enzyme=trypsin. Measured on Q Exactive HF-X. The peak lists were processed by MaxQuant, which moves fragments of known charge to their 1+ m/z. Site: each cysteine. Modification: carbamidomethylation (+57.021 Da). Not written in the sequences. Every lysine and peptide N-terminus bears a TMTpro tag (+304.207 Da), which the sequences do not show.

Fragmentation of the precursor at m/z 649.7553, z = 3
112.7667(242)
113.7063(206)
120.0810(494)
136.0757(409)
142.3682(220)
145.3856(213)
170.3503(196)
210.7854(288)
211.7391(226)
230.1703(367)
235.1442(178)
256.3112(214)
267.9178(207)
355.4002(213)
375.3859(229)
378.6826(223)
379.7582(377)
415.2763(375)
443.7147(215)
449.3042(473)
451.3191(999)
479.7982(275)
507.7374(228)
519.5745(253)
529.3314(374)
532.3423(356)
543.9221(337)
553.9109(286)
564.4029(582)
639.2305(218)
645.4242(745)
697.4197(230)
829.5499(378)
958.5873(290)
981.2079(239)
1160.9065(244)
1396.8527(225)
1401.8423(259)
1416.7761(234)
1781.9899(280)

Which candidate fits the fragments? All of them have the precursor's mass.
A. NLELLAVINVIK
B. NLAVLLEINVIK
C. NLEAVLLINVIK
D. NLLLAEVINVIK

D, sequence NLLLAEVINVIK. The b and y ion matches total 4 for A, 3 for B, 3 for C and 6 for D.

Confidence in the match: very high
Identified fragments: y1 +K 451.3191; y2 +I 564.4029; b2 +NL 532.3423; b3 +L 645.4242; b5 +LA 829.5499; b6 +E 958.5873